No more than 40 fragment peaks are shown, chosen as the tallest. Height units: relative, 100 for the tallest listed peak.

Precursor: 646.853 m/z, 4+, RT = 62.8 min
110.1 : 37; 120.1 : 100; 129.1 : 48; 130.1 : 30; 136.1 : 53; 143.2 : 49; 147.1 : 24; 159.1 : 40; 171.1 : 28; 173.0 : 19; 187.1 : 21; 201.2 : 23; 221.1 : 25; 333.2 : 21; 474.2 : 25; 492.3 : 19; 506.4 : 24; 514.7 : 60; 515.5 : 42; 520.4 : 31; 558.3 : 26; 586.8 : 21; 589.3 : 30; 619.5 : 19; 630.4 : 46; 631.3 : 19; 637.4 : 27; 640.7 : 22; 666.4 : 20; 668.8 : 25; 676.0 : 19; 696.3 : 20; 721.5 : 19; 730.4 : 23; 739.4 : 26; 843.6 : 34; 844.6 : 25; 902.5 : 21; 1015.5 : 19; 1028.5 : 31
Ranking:
1. AVVLHPLLYTFASGSPDNIKQWK, 0.99
PTMs: none
Molecular formula: C122H186N30O32
Species: Mus musculus
Precursor neutral mass: 2583.383 Da
Residues the ladder does not order: A1-V2, V3-H5, P6-L7, Y9-T10, F11-A12, P16-I19, K20-Q21
Assignments: 147.1 [y1], 333.2 [y2], 589.3 [y4], 1028.5 [y8], 514.7 [y8++], 558.3 [y9++], 586.8 [y10++], 630.4 [y11++], 739.4 [y13++], 171.1 [b2], 520.4 [b5], 730.4 [b7], 843.6 [b8], 129.1 [y1-H2O], 143.2 [a2], 110.1 [immonium H], 120.1 [immonium F], 136.1 [immonium Y], 159.1 [immonium W]

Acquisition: Organism(s): Mus musculus. The study asks how the C-terminal domain of the transcriptional coactivator PGC-1α binds RNA and assembles protein complexes in muscle cells. Recombinant His-tagged PGC-1α CTD was used to pull down interacting proteins from C2C12 myotube nuclear extracts, with or without RNase treatment, against no-bait controls; TMT proteomics was also performed. Enzyme: trypsin. Expect fragment mass errors of up to 0.5 m/z.